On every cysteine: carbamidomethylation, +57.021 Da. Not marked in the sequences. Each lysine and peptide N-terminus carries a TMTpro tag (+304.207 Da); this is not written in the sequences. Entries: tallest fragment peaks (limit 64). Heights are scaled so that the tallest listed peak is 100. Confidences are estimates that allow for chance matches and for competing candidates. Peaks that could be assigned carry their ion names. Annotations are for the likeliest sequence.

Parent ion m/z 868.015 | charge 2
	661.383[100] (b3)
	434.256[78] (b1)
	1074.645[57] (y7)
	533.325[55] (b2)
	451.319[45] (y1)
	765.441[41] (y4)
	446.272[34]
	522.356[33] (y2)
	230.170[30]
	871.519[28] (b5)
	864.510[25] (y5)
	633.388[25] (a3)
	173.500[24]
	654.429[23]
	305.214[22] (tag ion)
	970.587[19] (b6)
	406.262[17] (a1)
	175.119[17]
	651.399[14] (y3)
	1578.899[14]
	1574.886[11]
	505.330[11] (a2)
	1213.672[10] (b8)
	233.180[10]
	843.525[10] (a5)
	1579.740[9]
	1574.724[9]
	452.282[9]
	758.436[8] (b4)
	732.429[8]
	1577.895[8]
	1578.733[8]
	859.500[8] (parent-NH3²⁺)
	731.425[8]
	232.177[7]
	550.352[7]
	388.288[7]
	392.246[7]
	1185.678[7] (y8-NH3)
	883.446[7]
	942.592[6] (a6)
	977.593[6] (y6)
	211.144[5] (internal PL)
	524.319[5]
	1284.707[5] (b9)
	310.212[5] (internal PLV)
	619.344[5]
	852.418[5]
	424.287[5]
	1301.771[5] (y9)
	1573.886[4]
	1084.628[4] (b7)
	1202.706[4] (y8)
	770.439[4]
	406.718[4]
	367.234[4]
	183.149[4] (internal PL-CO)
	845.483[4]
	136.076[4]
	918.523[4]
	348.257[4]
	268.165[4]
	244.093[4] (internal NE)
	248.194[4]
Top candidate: EVQPLVNEAK
Conf.: almost certain, 99%
Mods: only the fixed ones
Monoisotopic mass: 1734.0173 Da
Bond coverage: 9 of 9
Protein match: Cytoplasmic dynein 2 heavy chain 1 (Dync2h1, Q9JJ79)
Position in protein: 2979-2988
Neutral mass: 1734.015 Da

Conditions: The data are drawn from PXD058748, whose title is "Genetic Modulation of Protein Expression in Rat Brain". Sampled organism(s): Rattus norvegicus. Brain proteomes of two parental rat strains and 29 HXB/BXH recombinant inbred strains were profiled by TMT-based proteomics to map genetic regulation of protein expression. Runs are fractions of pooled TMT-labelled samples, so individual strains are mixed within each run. Conditions of this sample: material: whole brain. The sample was digested using trypsin. Fragmentation by HCD; spectra measured on Orbitrap Fusion.